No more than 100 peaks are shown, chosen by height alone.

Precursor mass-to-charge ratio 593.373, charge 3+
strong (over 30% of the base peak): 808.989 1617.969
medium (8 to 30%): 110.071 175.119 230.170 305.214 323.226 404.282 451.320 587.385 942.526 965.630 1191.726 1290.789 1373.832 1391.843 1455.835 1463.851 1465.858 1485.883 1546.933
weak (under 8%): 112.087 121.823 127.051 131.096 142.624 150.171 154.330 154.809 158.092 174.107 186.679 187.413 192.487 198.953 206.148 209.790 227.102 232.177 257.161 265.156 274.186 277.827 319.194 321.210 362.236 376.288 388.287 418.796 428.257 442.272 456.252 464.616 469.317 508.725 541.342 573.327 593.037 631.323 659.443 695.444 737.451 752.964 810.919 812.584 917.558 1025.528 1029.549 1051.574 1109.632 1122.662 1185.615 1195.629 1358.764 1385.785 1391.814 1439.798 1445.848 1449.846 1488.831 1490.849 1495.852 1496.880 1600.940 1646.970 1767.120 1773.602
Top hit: [+304.2071]-VK[+304.2071]EPEVTIVR
Confidence: 99%
Monoisotopic mass: 1777.0959 Da
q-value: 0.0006
Fragment ions:
* 175.119 = y1
* 965.630 = b3
* 1191.726 = b5
* 1391.843 = b7
* 587.385 = y5
* 404.282 = b1
* 305.214 = cleaved tag
* 1373.832 = b7-H2O
* 1290.789 = b6
* 942.526 = y8
* 376.288 = a1
* 418.796 = b2(2+)
* 257.161 = y2-NH3
* 752.964 = b8(2+)
* 158.092 = y1-NH3
* 274.186 = y2
* 112.087 = imm(R-NH3)

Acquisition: Sample: Mus musculus. The sample was digested using trypsin. Mass spectrometer used: Orbitrap Fusion Lumos.